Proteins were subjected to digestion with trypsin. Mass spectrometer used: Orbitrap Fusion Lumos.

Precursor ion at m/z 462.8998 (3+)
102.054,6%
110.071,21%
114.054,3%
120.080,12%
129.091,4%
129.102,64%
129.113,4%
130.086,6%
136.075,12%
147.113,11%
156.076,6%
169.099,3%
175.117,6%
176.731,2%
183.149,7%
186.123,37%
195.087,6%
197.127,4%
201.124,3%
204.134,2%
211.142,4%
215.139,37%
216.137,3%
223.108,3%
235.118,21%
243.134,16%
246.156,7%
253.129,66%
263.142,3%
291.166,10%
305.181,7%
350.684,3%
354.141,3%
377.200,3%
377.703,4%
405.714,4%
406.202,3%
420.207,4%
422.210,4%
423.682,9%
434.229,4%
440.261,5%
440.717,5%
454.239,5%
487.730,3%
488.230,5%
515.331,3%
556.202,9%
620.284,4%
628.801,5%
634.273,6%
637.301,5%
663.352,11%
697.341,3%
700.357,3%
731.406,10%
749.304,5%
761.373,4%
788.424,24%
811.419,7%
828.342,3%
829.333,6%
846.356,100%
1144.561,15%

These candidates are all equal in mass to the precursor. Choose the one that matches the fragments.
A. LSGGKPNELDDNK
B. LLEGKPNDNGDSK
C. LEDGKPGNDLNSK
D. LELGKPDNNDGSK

Best fit: D
The matched b and y ions number 3 for A, 7 for B, 6 for C and 11 for D.

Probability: 0.99
Annotation: imm. E at 102.05; y1-H2O at 129.10; y1-NH3 at 130.09; y1 at 147.11; y4-NH3^2 at 195.09; a2 at 215.14; b2 at 243.13; y3 at 291.17; y8^2 at 423.68; b8^2 at 434.23; y9^2 at 487.73; internal PDNND at 556.20; y6 at 634.27; y12^2 at 637.30; y7 at 749.30; y8-H2O at 828.34; y8-NH3 at 829.33; y8 at 846.36; y11 at 1144.56